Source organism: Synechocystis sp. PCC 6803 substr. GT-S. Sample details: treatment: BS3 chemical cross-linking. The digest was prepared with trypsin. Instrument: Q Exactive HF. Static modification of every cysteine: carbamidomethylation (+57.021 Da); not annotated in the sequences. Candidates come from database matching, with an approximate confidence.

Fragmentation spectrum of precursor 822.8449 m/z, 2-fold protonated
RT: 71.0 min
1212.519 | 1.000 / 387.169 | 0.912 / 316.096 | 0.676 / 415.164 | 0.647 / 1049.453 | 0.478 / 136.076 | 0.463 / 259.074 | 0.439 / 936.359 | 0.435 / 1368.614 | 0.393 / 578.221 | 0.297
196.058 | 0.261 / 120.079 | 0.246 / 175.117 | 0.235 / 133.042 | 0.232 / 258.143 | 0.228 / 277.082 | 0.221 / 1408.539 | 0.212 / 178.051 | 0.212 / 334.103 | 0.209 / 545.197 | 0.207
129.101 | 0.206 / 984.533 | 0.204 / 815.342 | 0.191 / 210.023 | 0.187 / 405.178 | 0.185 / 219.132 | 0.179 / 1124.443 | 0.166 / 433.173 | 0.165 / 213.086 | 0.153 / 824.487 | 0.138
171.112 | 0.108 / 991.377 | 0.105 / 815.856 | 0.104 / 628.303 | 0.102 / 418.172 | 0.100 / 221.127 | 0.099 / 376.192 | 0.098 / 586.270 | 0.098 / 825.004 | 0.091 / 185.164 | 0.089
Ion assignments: 219.132 (y2), 936.359 (y8), 1049.453 (y9), 1212.519 (y10), 1368.614 (y12), 277.082 (b2), 334.103 (b3), 433.173 (b4), 258.143 (y3-H2O), 213.086 (b2-CH4SO), 259.074 (b2-H2O), 316.096 (b3-H2O), 415.164 (b4-H2O), 578.221 (b5-H2O), 991.377 (b8-H2O), 1408.539 (b12-H2O), 405.178 (a4), 171.112 (internal GL), 418.172 (internal ICSG), 133.042 (immonium C(cam)), 136.076 (immonium Y)
Possible identities:
1. EM[Oxidation]GVYLDYICSGLS and a sodium ion in place of a proton (+21.982 Da), position not fixed by the fragments [40%]
2. other [60%]